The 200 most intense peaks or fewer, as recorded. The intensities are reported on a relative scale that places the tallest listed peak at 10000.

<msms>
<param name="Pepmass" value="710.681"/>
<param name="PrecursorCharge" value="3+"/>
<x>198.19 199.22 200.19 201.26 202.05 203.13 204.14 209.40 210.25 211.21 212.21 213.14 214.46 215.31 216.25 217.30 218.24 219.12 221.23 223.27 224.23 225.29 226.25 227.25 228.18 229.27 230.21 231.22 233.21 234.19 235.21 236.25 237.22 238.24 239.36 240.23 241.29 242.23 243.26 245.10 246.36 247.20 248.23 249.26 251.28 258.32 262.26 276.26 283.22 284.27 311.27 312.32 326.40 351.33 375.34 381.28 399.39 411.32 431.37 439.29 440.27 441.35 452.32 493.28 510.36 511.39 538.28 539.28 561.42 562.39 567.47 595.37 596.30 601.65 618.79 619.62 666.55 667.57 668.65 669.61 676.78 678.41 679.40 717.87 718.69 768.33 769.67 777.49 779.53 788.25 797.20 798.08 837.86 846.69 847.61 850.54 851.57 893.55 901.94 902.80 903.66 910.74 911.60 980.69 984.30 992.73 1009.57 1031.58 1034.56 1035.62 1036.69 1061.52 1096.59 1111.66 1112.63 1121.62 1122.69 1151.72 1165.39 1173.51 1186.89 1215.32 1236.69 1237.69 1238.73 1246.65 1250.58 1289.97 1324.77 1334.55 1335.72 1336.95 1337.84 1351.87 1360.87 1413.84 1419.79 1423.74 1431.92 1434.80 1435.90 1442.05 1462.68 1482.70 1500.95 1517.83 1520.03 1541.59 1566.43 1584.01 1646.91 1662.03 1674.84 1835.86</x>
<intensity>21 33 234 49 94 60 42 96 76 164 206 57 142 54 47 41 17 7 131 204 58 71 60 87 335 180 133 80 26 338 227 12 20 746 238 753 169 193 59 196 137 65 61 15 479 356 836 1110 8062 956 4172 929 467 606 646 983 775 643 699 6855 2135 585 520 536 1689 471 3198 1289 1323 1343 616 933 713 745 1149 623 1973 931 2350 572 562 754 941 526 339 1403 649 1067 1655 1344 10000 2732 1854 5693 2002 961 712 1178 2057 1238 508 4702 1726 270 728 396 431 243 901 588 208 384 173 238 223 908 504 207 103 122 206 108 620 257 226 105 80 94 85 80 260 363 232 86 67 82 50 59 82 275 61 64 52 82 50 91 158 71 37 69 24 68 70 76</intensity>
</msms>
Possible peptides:
1) YFQVGTVVDSPIDFYHSR - 99%
PTMs: none; Molecular formula: C99H140N24O29; Monoisotopic mass: 2129.0218 Da; Protein: Deoxynucleotidyltransferase terminal interacting protein 2 (DNTTIP2, A0A8V0ZY18); Protein's organism: Gallus gallus; Residues the ladder does not order: P11-F14, S17-R18
Labelled peaks: y2 = 262.26; y3 = 399.39; y3++ = 200.19; y4 = 562.39; y8 = 1034.56; y9 = 1121.62; y9++ = 561.42; y10 = 1236.69; y10++ = 618.79; y11 = 1335.72; y11++ = 668.65; y12 = 1434.80; y12++ = 717.87; y13++ = 768.33; y14++ = 797.20; y15++ = 846.69; y16++ = 910.74; y17++ = 984.30; b2 = 311.27; b3 = 439.29; b4 = 538.28; b5 = 595.37; b9 = 1009.57; y3-H2O = 381.28; y14-H2O++ = 788.25; b6-H2O = 678.41; b6-NH3 = 679.40; b7-H2O = 777.49; a2 = 283.22; a3 = 411.32; a4 = 510.36; y15-H2O++ or y15-NH3++ = 837.86; y16-H2O++ or y16-NH3++ = 901.94; b3 iso1 = 440.27; b4 iso1 = 539.28; y8 iso1 = 1035.62; y9 iso1 = 1122.69; y10 iso1 = 1237.69; y12 iso1 = 1435.90

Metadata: The origin of the sample is Gallus gallus. Cleavage enzyme: trypsin. The instrument used was LTQ Orbitrap Velos. Fragments were measured at unit resolution, so match them within 0.5 m/z.